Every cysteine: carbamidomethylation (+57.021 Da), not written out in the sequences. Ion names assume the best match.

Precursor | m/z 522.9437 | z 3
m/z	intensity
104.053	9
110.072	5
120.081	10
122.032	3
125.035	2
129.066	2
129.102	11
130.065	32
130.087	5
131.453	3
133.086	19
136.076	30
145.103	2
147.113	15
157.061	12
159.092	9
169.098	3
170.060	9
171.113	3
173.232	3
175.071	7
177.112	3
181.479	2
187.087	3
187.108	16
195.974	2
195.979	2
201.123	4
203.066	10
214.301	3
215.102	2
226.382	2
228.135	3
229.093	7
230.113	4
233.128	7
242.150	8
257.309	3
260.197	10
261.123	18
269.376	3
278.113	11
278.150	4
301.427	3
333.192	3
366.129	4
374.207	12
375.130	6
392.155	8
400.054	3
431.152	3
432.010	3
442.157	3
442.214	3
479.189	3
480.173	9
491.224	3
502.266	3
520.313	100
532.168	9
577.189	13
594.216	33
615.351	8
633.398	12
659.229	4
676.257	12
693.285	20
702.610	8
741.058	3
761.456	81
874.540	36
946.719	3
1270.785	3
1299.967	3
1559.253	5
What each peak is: y1 +K = 147.113 | y2 +L = 260.197 | y4 +PY = 520.313 | y5 +L = 633.398 | y7 +GA = 761.456 | y8 +I = 874.540 | b2 +SD = 203.066 | b3 +Y = 366.129 | b4 +N = 480.173 | b5 +N = 594.216 | b6 +V = 693.285 | y1-18 = 129.102 | y1-17 = 130.087 | b5-17 = 577.189 | b6-17 = 676.257 | a2 = 175.071 | internal GA = 129.066 | internal IG = 171.113 | internal NN = 229.093 | internal PY-28 = 233.128 | internal IGA = 242.150 | internal PY = 261.123 | internal YN = 278.113 | internal LPY = 374.207 | internal YNN = 392.155 | internal YNNV = 491.224 | imm(Y) = 136.076
Likeliest peptide: SDYNNVIGALPYLK, 99%
Theoretical neutral mass: 1565.8090 Da
Share of listed intensity explained: 66%
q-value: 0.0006
Measured neutral mass: 1565.809 Da
Order taken from the database: S1-D2, G8-A9, P11-Y12

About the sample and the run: Organism: Nicotiana benthamiana. Proteolytic enzyme: trypsin. Note that fragments of known charge are reported as if singly charged.